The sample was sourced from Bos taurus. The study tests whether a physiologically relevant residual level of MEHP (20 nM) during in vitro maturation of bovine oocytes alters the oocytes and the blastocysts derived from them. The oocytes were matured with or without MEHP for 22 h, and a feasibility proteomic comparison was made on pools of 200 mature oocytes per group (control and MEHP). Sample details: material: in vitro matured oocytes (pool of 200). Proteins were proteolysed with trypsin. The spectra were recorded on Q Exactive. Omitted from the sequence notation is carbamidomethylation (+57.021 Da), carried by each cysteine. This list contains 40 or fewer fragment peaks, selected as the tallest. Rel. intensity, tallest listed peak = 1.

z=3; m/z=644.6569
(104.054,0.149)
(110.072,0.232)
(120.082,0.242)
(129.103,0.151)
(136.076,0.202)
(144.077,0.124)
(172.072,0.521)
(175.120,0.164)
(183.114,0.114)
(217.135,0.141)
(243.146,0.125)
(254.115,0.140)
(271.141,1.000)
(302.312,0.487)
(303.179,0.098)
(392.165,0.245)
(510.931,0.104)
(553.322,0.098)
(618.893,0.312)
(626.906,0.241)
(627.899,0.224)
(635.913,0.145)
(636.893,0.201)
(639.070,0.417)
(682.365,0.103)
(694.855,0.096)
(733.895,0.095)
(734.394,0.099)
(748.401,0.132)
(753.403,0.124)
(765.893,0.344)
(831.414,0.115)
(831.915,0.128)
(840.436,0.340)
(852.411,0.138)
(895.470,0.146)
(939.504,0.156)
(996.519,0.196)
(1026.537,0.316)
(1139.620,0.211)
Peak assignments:
  175.120 y1 +R
  303.179 y2 +Q
  553.322 y4 +HL
  682.365 y5 +E
  753.403 y6 +A
  840.436 y7 +S
  939.504 y8 +V
  1026.537 y9 +S
  1139.620 y10 +L
  765.893 y13²⁺ +PFM(+15.99)
  831.414 y14²⁺ +M
  172.072 b2 +NG
  271.141 b3 +V
  733.895 y13-CH4SO²⁺
  254.115 b3-NH3
  144.077 a2
  243.146 a3
  392.165 int PFM(+15.99)
  104.054 immonium M
  110.072 immonium H
  120.082 immonium F
  734.394 y13-CH4SO²⁺ 13C
  831.915 y14²⁺ 13C
Top candidate: NGVMPFM(+15.99)LSVSAEHLQR (prob. 0.98)
Mods: oxidation on M7
Molecular formula: C83H134N24O25S2
Calculated monoisotopic mass: 1930.9393 Da
Protein's organism: Bos taurus